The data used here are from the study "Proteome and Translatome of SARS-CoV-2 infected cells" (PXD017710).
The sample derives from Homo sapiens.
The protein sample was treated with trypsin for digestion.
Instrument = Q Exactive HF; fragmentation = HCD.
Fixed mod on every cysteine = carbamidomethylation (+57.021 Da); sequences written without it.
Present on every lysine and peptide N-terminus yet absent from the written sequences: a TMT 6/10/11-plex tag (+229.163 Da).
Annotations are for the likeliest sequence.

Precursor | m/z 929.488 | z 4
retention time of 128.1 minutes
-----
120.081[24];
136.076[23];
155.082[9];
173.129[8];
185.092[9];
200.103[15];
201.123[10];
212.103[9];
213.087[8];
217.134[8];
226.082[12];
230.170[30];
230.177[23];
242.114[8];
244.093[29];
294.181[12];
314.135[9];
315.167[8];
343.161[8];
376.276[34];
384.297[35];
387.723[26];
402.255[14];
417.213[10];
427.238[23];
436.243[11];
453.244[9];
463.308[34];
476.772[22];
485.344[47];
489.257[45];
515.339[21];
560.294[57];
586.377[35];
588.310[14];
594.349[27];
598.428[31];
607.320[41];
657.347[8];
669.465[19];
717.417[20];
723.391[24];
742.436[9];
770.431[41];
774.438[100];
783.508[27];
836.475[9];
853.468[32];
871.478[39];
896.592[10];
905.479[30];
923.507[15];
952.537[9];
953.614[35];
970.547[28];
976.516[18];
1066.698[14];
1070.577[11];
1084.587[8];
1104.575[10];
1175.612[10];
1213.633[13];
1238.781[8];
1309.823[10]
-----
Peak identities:
y1+	376.28
y2+	463.31
y3+	594.35
y4+	723.39
y5+	836.48
y6+	923.51
y7+	1070.58
b2+	402.26
b3+	515.34
b4+	586.38
b5+	717.42
b6+	774.44
b7+	905.48
b8+	976.52
b9+	1104.58
b10+	1175.61
internal-PDT	314.14
internal-PFTA	417.21
Imm-F	120.08
cleaved tag	230.17
ID: TAIAMGMAQALGPDTPFTAIAGSEIFSLEMSK (very high)
Modified residues: only the fixed ones; Matched intensity: 36%; Backbone bonds with an ion: 16 of 31; From protein: RuvB-like 2 (RUVBL2, Q9Y230); Residues whose order the peaks leave open: T1-A2, L11-I25